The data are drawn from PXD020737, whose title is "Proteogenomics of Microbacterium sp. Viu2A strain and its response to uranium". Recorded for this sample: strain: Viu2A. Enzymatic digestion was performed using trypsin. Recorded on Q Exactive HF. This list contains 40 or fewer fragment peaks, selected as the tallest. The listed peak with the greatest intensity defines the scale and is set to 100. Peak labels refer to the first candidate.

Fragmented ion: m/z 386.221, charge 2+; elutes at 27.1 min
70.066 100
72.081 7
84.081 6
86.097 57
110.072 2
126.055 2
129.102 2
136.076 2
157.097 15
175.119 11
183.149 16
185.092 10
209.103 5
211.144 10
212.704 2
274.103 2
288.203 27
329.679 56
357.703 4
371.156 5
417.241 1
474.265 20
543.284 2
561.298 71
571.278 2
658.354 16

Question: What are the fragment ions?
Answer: 175.12 -> y1, 288.20 -> y2, 417.24 -> y3, 474.27 -> y4, 561.30 -> y5, 658.35 -> y6, 329.68 -> y6++, 211.14 -> b2, 543.28 -> y5-H2O, 183.15 -> a2, 157.10 -> int. PS-CO, 185.09 -> int. PS, 274.10 -> int. SGE, 371.16 -> int. PSGE, 70.07 -> imm. P, 86.10 -> imm. L/I

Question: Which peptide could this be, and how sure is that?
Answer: LPSGEIR 99%

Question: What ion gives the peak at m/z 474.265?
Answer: The peak at m/z 474.265 is assigned to y4, which represents the last 4 residues (GEIR), charge 1+.

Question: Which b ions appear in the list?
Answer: b2.

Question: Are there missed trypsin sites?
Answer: No.

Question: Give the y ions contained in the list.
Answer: y1, y2, y3, y4, y5 and y6.